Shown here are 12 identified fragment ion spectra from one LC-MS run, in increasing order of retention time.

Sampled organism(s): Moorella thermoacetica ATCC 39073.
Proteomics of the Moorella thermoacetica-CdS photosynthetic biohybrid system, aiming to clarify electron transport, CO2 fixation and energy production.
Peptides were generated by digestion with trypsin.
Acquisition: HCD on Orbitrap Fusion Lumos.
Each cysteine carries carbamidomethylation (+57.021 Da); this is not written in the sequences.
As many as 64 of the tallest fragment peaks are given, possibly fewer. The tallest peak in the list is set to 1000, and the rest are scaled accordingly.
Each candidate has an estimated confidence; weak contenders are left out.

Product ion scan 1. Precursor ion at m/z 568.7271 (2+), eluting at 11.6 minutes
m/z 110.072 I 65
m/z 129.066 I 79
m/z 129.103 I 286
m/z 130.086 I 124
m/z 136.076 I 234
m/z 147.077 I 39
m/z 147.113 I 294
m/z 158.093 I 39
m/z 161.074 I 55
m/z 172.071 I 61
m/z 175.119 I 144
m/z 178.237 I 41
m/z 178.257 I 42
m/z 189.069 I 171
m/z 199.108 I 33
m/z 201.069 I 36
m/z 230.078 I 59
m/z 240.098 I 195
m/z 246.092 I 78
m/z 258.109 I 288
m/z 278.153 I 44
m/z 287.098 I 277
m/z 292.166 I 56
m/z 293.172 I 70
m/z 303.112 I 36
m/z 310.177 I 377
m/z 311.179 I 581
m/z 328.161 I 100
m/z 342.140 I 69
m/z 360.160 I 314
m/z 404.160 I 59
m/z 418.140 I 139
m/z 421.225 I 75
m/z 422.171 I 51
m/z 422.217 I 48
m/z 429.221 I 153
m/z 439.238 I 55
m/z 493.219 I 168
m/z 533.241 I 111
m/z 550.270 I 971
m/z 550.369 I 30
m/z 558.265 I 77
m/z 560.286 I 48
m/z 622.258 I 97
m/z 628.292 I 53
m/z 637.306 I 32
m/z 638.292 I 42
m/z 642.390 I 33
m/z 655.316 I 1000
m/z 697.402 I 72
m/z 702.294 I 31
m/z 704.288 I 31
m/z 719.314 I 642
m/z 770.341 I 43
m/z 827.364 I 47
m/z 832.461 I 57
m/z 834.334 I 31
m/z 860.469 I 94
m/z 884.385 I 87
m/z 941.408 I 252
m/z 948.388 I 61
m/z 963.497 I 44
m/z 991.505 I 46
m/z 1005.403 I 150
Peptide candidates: {"MGGGDPEGNM(ox)R": "high, 99%"}
What each peak is:
  158.093 y1-NH3
  161.074 a2
  172.071 GGG internal
  175.119 y1
  189.069 b2
  230.078 GGD internal
  246.092 b3
  287.098 GGGD internal
  303.112 b4
  328.161 y6-CH4SO²⁺
  360.160 y6²⁺
  418.140 b5
  429.221 y4-CH4SO
  493.219 y4
  558.265 y5-CH4SO
  622.258 y5
  655.316 y6-CH4SO
  702.294 y6-NH3
  719.314 y6
  770.341 y7-CH4SO
  827.364 y8-CH4SO
  834.334 y7
  884.385 y9-CH4SO
  941.408 y10-CH4SO
  948.388 y9
  1005.403 y10

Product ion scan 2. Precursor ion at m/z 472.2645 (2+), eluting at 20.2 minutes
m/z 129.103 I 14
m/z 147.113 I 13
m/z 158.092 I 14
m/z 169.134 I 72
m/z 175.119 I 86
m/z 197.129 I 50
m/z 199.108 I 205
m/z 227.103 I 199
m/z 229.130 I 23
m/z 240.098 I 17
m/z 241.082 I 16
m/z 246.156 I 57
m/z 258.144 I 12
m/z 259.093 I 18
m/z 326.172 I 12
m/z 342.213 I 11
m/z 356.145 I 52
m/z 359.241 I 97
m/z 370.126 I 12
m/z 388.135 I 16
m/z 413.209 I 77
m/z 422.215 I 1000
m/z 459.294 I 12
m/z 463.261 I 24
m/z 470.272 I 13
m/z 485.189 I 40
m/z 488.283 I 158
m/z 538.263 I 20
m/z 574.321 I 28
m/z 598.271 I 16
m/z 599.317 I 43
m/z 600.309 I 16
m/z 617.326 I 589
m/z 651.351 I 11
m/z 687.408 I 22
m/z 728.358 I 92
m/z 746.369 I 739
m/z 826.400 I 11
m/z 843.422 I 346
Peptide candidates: {"QQIDALQK": "fairly high, 90%"}
What each peak is:
  129.103 y1-H2O
  147.113 y1
  229.130 a2
  240.098 b2-NH3
  258.144 y2-NH3
  342.213 a3
  459.294 y4
  463.261 precursor-H2O²⁺
  538.263 b5-H2O
  574.321 y5
  651.351 b6-H2O
  687.408 y6
Looks chimeric with: VPEEEIAR/2 at m/z 471.75, with y1 175.119, b2 197.129, y2 246.156, b3 326.172, y3 359.241, y4 488.283, y5 617.326, y6 746.369, y7 843.422

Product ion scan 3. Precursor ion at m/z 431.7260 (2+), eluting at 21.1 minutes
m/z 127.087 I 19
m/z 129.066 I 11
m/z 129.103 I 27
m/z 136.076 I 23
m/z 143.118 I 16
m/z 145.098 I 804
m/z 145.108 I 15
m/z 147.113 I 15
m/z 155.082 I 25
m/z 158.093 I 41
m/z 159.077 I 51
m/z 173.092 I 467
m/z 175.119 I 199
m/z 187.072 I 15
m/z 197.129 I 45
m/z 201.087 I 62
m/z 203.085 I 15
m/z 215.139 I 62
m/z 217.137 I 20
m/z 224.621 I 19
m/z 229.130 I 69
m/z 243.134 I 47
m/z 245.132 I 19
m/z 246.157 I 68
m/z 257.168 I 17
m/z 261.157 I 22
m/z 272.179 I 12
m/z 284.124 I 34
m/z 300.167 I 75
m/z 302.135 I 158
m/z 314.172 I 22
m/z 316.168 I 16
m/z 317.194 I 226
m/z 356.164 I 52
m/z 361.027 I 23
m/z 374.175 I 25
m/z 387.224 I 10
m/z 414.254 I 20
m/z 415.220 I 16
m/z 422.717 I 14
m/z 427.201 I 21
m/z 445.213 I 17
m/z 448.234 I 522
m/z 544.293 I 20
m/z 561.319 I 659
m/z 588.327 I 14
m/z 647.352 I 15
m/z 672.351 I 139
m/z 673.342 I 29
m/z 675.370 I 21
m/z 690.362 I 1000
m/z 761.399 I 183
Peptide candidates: {"TAELMAAR": "high, 99%"}
What each peak is:
  145.098 a2
  155.082 b2-H2O
  158.093 y1-NH3
  173.092 b2
  175.119 y1
  201.087 AE internal
  203.085 MA internal
  215.139 EL-CO internal
  217.137 LM-CO internal
  224.621 y4²⁺
  229.130 y2-NH3
  243.134 EL internal
  245.132 LM internal
  246.157 y2
  284.124 b3-H2O
  300.167 y3-NH3
  302.135 b3
  314.172 AEL internal
  316.168 LMA internal
  317.194 y3
  356.164 ELM-H2O internal
  374.175 ELM internal
  387.224 a4
  415.220 b4
  422.717 precursor-H2O²⁺
  445.213 AELM internal
  448.234 y4
  544.293 y5-NH3
  561.319 y5
  672.351 y6-H2O
  673.342 y6-NH3
  690.362 y6
  761.399 y7

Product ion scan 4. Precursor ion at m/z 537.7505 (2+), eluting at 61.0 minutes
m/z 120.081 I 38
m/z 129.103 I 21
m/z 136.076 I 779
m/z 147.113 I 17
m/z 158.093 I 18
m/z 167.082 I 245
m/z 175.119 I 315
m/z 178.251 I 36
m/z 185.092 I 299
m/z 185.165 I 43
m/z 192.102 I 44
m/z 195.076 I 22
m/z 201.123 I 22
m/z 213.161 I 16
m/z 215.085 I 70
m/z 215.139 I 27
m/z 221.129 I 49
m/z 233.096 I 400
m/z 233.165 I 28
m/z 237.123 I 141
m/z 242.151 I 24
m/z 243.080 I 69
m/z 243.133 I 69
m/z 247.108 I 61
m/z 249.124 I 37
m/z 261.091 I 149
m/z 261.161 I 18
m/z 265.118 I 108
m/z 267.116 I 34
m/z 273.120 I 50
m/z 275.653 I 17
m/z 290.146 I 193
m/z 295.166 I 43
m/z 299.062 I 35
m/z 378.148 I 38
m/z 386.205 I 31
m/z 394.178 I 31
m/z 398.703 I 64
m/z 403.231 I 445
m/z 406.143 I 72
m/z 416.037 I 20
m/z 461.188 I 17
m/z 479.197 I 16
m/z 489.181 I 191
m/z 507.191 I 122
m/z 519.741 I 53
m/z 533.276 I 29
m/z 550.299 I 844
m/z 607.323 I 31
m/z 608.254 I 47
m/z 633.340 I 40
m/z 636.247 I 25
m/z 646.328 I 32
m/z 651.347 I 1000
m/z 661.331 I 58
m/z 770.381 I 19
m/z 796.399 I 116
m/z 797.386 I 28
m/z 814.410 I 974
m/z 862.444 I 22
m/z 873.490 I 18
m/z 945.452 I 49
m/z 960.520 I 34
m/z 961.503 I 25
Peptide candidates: {"EMYTFIDR": "high, 99%"}
What each peak is:
  120.081 imm(F)
  136.076 imm(Y)
  158.093 y1-NH3
  175.119 y1
  221.129 TF-CO internal
  233.096 a2
  233.165 FI-CO internal
  237.123 YT-CO internal
  243.080 b2-H2O
  247.108 YT-H2O internal
  249.124 TF internal
  261.091 b2
  261.161 FI internal
  265.118 YT internal
  273.120 y2-NH3
  275.653 y4²⁺
  290.146 y2
  386.205 y3-NH3
  398.703 y6-H2O²⁺
  403.231 y3
  406.143 b3-H2O
  507.191 b4-H2O
  533.276 y4-NH3
  550.299 y4
  633.340 y5-H2O
  651.347 y5
  796.399 y6-H2O
  797.386 y6-NH3
  814.410 y6
  945.452 y7

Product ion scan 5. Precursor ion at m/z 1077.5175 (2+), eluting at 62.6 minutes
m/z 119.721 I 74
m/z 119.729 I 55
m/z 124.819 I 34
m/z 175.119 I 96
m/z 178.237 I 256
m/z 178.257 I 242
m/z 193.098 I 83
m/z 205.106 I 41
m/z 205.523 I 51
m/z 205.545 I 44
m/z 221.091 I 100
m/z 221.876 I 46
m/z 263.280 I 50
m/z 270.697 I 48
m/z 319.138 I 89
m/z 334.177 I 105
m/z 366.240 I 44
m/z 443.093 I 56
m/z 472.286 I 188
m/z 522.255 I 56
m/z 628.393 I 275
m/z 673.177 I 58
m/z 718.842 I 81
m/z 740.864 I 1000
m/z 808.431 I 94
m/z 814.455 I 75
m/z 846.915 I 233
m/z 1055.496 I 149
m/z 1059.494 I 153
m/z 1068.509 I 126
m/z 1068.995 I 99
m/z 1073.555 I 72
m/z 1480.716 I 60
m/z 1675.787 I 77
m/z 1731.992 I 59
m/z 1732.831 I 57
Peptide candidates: {"GYLQPDGTMTFEADRPVTR": "fairly high, 90%"}
What each peak is:
  175.119 y1
  193.098 a2
  221.091 b2
  334.177 b3
  472.286 y4
  628.393 y5
  740.864 y13²⁺
  814.455 y7
  846.915 y15²⁺
  1068.509 precursor-H2O²⁺
  1068.995 precursor-NH3²⁺
  1073.555 y9-NH3
  1480.716 y13
  1675.787 y15-NH3

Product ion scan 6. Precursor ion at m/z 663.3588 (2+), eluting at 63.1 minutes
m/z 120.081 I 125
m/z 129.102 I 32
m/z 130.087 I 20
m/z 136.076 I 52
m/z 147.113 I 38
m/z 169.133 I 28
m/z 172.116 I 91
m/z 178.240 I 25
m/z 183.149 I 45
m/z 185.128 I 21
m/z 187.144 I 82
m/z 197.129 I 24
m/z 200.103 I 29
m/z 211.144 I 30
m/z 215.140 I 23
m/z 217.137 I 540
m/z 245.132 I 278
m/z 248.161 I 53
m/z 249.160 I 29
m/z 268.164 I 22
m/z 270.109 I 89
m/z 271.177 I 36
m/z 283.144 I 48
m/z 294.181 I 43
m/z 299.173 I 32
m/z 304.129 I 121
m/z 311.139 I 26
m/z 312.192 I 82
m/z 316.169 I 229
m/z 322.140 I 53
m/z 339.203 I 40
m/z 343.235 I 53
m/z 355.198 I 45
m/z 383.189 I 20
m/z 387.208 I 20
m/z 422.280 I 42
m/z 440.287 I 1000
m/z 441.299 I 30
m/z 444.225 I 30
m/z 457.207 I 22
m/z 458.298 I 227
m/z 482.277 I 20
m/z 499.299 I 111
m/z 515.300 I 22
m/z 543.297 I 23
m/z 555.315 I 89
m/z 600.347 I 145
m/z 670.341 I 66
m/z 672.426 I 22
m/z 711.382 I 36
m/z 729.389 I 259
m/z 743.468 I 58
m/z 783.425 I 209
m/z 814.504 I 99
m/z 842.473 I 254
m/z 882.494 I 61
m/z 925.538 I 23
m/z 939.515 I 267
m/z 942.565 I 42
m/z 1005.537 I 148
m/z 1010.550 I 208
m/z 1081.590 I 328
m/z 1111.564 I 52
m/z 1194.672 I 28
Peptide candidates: {"MLAAGVLDDPPVK": "high, 99%"}
What each peak is:
  129.102 y1-H2O
  130.087 y1-NH3
  147.113 y1
  169.133 PV-CO internal
  185.128 LA internal
  197.129 PV internal
  200.103 AAG internal
  217.137 a2
  245.132 b2
  294.181 PPV internal
  299.173 AAGV internal
  316.169 b3
  343.235 y3
  387.208 b4
  440.287 y4
  444.225 b5
  515.300 a6
  543.297 b6
  555.315 y5
  670.341 y6
  783.425 y7
  882.494 y8
  939.515 y9
  1010.550 y10
  1081.590 y11
  1194.672 y12
Looks chimeric with: DGPLQAATIPITK/2 at m/z 662.88, with y2 248.161, b3 270.109, y4 458.298, y6 672.426, y7 743.468, y8 814.504, y9 942.565

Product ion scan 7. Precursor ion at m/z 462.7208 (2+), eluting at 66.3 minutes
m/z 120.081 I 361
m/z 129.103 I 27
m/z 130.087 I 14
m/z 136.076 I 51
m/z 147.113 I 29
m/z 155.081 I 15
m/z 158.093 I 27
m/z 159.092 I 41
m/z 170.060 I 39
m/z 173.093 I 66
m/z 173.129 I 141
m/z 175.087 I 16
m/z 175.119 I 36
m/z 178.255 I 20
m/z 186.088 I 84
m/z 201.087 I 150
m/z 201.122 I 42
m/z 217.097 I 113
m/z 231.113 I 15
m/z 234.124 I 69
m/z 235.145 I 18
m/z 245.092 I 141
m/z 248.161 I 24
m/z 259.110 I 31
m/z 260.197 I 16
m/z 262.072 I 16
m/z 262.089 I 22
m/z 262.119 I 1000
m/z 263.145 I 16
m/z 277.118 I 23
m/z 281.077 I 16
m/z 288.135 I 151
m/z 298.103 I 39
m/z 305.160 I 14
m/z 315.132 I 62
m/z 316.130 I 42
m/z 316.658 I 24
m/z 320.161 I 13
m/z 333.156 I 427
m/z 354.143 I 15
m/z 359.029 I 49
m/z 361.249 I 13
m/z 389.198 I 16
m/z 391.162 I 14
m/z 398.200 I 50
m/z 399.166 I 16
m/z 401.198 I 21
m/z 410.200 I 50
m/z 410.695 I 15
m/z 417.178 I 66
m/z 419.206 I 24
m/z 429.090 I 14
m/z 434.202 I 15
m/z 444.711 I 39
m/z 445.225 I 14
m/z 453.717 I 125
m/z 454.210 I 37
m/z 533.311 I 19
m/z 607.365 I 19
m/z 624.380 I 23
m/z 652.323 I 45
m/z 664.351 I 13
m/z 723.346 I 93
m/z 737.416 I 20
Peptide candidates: {"EMMSWLK": "fairly high, 90%"}
What each peak is:
  129.103 y1-H2O
  130.087 y1-NH3
  147.113 y1
  159.092 imm(W)
  260.197 y2
  389.198 y6-H2O²⁺
  398.200 y6²⁺
  453.717 precursor-H2O²⁺
  454.210 precursor-NH3²⁺
  533.311 y4
  664.351 y5

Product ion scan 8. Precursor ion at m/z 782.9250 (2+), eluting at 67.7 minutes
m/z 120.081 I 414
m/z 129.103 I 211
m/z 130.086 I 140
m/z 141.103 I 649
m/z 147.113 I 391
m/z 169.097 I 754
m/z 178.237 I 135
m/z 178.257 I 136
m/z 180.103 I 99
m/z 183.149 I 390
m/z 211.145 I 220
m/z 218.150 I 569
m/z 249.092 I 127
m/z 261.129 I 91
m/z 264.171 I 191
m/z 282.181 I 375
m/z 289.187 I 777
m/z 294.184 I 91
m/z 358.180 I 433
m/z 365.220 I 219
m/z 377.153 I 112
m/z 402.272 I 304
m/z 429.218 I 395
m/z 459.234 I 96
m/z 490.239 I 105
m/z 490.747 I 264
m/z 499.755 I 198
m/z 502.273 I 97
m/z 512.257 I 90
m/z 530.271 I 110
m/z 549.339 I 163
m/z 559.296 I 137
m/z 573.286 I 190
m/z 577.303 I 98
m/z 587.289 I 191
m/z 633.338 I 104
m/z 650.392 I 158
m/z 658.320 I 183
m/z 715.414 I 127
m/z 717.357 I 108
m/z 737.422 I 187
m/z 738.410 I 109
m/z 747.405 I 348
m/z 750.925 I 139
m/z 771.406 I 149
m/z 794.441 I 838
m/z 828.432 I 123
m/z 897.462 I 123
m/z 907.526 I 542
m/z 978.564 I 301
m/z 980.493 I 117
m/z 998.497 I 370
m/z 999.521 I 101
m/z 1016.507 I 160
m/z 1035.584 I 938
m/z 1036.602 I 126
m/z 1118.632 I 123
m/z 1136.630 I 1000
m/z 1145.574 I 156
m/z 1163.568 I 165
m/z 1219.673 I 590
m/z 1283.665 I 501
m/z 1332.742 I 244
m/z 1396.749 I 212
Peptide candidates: {"APIM(ox)TGALGSTFIAAK": "high, 99%"}
What each peak is:
  120.081 imm(F)
  129.103 y1-H2O
  130.086 y1-NH3
  141.103 a2
  147.113 y1
  169.097 b2
  183.149 PI-CO internal
  211.145 PI internal
  218.150 y2
  249.092 M(ox)T internal
  261.129 IM(ox) internal
  264.171 b3-H2O
  282.181 b3
  289.187 y3
  358.180 PIM(ox) internal
  365.220 b4-CH4SO
  402.272 y4
  429.218 b4
  502.273 a5
  512.257 b5-H2O
  530.271 b5
  549.339 y5
  559.296 a6
  587.289 b6
  633.338 y13-H2O²⁺
  650.392 y6
  658.320 b7
  737.422 y7
  738.410 y15-H2O²⁺
  747.405 y15²⁺
  750.925 precursor-CH4SO²⁺
  771.406 b8
  794.441 y8
  828.432 b9
  907.526 y9
  978.564 y10
  998.497 b11-H2O
  1016.507 b11
  1035.584 y11
  1118.632 y12-H2O
  1136.630 y12
  1145.574 b12-H2O
  1163.568 b12
  1219.673 y13-CH4SO
  1283.665 y13
  1396.749 y14

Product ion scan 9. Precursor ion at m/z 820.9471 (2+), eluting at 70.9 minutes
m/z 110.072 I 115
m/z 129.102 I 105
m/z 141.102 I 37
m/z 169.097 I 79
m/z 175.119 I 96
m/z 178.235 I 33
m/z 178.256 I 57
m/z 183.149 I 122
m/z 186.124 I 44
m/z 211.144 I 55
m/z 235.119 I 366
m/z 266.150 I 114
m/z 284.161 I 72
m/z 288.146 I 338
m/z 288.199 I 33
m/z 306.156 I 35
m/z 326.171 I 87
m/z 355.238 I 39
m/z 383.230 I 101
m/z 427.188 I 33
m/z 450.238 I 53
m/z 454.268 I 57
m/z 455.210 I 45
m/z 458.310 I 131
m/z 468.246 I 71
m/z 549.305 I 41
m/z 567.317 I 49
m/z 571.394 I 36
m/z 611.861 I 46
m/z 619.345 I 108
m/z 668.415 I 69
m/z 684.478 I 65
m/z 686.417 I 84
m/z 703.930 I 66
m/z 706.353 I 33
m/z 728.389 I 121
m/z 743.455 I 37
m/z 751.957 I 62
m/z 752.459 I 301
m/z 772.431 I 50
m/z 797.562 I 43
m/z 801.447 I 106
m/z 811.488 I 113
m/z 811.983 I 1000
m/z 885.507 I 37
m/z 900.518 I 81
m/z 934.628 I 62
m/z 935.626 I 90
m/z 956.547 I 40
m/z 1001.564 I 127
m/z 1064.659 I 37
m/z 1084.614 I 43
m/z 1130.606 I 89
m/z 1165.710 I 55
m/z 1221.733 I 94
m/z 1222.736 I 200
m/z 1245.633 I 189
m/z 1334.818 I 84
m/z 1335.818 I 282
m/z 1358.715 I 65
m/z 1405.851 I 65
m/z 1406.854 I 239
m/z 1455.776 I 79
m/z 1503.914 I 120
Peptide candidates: {"GKPLDETVDLDVLAR": "high, 99%"}
What each peak is:
  169.097 b2-NH3
  175.119 y1
  186.124 b2
  266.150 b3-NH3
  326.171 PLD internal
  454.268 KPLD internal
  458.310 y4
  668.415 y6-H2O
  686.417 y6
  728.389 y13²⁺
  801.447 y7
  900.518 y8
  1001.564 y9
  1130.606 y10
  1245.633 y11
  1358.715 y12
  1455.776 y13

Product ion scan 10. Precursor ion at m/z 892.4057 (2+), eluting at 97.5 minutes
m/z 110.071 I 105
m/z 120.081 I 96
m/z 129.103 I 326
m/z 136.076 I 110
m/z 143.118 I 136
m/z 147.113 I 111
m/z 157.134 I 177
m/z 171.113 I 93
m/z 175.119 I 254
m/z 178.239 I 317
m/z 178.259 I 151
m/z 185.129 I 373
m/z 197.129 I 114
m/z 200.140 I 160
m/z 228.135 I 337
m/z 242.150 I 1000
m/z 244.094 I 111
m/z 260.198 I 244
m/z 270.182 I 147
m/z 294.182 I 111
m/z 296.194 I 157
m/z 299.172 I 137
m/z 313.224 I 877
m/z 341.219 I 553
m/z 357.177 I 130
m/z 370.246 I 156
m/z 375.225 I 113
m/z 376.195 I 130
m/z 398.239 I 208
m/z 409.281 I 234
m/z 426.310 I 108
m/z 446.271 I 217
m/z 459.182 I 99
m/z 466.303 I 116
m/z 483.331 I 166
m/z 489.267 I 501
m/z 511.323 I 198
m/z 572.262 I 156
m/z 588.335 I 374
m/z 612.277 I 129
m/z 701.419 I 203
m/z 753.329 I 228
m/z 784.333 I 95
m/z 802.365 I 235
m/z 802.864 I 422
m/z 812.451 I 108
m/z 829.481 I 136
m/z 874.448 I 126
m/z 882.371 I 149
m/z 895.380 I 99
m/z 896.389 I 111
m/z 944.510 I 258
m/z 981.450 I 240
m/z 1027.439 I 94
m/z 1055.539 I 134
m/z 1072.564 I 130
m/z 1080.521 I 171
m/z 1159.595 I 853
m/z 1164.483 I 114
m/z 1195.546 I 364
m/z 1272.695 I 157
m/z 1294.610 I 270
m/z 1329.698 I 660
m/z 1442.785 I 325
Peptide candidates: {"GMETAVDVVEGMQFDR": "fairly high, 90%"}
What each peak is:
  120.081 imm(F)
  175.119 y1
  753.329 y6
  882.371 y7
  981.450 y8
  1080.521 y9
  1195.546 y10
  1294.610 y11
Looks chimeric with: LAGVLGISQDQLVNDLK/2 at m/z 892.00, with y1 147.113, b2 185.129, b3 242.150, y2 260.198, b4 341.219, y3 375.225, y4 489.267, b6 511.323, y5 588.335, y6 701.419, y7 829.481, y8 944.510, y9 1072.564, y10 1159.595, y12 1329.698, y13 1442.785

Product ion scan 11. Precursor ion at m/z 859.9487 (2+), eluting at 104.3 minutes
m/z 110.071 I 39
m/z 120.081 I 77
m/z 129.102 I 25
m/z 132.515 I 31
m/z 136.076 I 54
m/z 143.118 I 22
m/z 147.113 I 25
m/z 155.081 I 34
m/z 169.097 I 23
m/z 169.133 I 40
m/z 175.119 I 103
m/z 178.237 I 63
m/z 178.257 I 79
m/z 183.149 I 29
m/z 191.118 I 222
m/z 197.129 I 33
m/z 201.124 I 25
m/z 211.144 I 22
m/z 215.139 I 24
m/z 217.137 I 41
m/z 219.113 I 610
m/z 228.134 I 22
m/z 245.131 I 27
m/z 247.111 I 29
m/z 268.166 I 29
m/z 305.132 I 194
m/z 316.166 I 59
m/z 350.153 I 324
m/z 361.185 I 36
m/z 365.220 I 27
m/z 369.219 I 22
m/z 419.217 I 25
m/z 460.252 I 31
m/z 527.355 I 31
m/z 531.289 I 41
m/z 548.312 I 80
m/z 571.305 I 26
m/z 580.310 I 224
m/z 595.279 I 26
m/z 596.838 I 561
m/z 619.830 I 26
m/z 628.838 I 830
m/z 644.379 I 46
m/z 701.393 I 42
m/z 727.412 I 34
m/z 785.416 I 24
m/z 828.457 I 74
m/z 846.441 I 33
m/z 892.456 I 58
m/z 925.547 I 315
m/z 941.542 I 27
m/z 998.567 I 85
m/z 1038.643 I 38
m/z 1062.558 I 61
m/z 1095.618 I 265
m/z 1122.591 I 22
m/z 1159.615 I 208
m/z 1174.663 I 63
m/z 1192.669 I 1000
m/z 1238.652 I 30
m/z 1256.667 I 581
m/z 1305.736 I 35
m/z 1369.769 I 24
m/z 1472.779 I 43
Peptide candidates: {"AFMLPPGLTM(ox)LAVGER": "fairly high, 90%"}
What each peak is:
  120.081 imm(F)
  155.081 PG internal
  175.119 y1
  183.149 LP-CO internal
  191.118 a2
  197.129 LT-H2O internal
  211.144 LP internal
  215.139 LT internal
  217.137 ML-CO internal
  219.113 b2
  228.134 AVG internal
  245.131 ML internal
  268.166 PGL internal
  350.153 b3
  361.185 y3
  365.220 LPPG internal
  460.252 y4
  531.289 y5
  548.312 y11-CH4SO²⁺
  571.305 y11-H2O²⁺
  580.310 y11²⁺
  596.838 y12-CH4SO²⁺
  619.830 y12-H2O²⁺
  628.838 y12²⁺
  644.379 y6
  727.412 y7-CH4SO
  828.457 y8-CH4SO
  892.456 y8
  941.542 y9-CH4SO
  998.567 y10-CH4SO
  1062.558 y10
  1095.618 y11-CH4SO
  1159.615 y11
  1192.669 y12-CH4SO
  1238.652 y12-H2O
  1256.667 y12

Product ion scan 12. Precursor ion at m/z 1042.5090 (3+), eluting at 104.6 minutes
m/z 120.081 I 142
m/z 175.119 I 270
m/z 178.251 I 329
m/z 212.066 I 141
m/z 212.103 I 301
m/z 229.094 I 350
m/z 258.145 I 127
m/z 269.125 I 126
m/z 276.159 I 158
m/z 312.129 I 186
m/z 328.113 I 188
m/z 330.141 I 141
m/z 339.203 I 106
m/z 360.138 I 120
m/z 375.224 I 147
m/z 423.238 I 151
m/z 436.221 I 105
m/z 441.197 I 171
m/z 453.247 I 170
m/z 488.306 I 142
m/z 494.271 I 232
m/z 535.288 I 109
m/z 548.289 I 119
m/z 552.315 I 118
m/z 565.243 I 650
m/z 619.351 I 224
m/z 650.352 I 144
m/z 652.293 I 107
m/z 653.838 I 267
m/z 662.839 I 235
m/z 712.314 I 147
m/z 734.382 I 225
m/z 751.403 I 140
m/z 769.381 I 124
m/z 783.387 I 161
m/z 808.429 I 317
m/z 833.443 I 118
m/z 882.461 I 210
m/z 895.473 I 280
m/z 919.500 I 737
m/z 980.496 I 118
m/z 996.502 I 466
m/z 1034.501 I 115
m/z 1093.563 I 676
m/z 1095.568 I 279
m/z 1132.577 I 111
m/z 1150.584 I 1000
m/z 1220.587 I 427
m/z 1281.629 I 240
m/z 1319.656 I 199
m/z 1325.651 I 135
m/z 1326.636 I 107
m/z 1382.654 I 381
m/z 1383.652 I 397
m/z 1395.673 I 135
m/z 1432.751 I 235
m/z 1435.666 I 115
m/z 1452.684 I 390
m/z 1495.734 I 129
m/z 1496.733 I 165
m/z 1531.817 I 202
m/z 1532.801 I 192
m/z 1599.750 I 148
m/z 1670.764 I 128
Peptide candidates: {"IPDDLGTAVNVQTMAFGNMGPTSGTGVAFTR": "high, 99%"}
What each peak is:
  120.081 imm(F)
  175.119 y1
  258.145 TGV internal
  328.113 PDD internal
  423.238 y3
  441.197 b4
  494.271 y4
  650.352 y6
  734.382 y7-NH3
  751.403 y7
  783.387 b8
  808.429 y8
  882.461 b9
  895.473 y9
  996.502 b10
  1093.563 y11
  1095.568 b11
  1132.577 y12-H2O
  1150.584 y12
  1281.629 y13
  1395.673 y14
  1435.666 y15-NH3
  1452.684 y15
  1599.750 y16
  1670.764 y17
Looks chimeric with: NNTEELGSEEFVDMLVEK/2 at m/z 1041.98, with b2 229.094, b3 330.141, y3 375.224, y4 488.306, y5 619.351, y7 833.443, y12 1382.654, y13 1495.734